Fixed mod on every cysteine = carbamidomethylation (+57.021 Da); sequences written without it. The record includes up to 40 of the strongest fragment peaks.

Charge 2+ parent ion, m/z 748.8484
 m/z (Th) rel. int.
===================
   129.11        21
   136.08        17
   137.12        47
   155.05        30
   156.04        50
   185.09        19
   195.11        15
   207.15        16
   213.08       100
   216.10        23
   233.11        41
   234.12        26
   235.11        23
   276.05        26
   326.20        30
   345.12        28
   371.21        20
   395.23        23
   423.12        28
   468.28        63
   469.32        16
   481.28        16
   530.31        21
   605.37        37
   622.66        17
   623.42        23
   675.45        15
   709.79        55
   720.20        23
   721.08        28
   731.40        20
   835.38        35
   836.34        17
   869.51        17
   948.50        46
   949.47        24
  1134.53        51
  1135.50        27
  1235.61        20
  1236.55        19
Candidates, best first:
  FSQWLDDHPSEK[Label:13C(6)15N(2)] - 99%
Calculated mass: 1495.6823 Da | Mass error: -0.0 ppm | Matched intensity: 44% | Protein match: Conserved oligomeric Golgi complex subunit 5 (COG5, Q9UP83) | Protein positions: 805-816 | Organism: Homo sapiens | Measured neutral mass: 1495.682 Da | Order not shown by the fragments: S10-E11
Peak identities:
* 137.12 = y(1)-H2O
* 155.05 = y(1)
* 207.15 = a(2)
* 235.11 = b(2)
* 345.12 = b(3)-H2O
* 371.21 = y(3)
* 468.28 = y(4)
* 469.32 = y(4) 13C
* 605.37 = y(5)
* 675.45 = y(11)²⁺
* 720.20 = y(6)
* 835.38 = y(7)
* 836.34 = y(7) 13C
* 948.50 = y(8)
* 949.47 = y(8) 13C
* 1134.53 = y(9)
* 1135.50 = y(9) 13C

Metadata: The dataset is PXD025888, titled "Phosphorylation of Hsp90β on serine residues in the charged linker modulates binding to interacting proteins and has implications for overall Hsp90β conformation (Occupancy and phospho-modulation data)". Organism(s): Homo sapiens. Instrument for these spectra: Orbitrap Fusion. The fragment scans are low resolution (about ±0.5 m/z).